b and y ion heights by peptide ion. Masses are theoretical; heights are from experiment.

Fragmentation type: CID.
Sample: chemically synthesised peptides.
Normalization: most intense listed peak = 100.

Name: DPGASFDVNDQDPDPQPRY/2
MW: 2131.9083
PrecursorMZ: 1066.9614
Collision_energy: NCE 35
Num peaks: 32
341.146 2 b(4)+
428.178 3 b(5)+
435.235 18 y(3)+
558.259 1 y(9)++
563.294 1 y(4)+
575.246 7 b(6)+
660.346 100 y(5)+
672.794 2 y(11)++
690.273 7 b(7)+
775.373 2 y(6)+
789.341 22 b(8)+
872.426 67 y(7)+
896.892 4 y(15)++
903.384 8 b(9)+
932.411 2 y(16)++
960.922 10 y(17)++
976.424 4 b(18)++
987.453 16 y(8)+
1009.448 9 y(18)++
1018.411 10 b(10)+
1115.512 12 y(9)+
1146.470 15 b(11)+
1230.539 11 y(10)+
1261.497 51 b(12)+
1344.582 28 y(11)+
1358.550 3 b(13)+
1443.650 10 y(12)+
1473.576 30 b(14)+
1558.677 13 y(13)+
1698.688 12 b(16)+
1705.745 5 y(14)+
1792.777 6 y(15)+

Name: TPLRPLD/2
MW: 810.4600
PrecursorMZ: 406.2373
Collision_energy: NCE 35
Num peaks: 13
134.045 3 y(1)+
199.108 12 b(2)+
283.176 2 b(5)++
307.187 2 y(5)++
312.192 7 b(3)+
339.719 24 b(6)++
344.182 14 y(3)+
355.713 100 y(6)++
468.293 16 b(4)+
500.283 15 y(4)+
613.367 43 y(5)+
678.430 6 b(6)+
710.420 9 y(6)+

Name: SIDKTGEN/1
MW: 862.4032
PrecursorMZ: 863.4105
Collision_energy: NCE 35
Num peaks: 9
316.150 3 b(3)+
420.173 2 y(4)+
444.245 20 b(4)+
545.293 35 b(5)+
548.267 26 y(5)+
602.314 14 b(6)+
663.294 35 y(6)+
731.357 100 b(7)+
776.378 2 y(7)+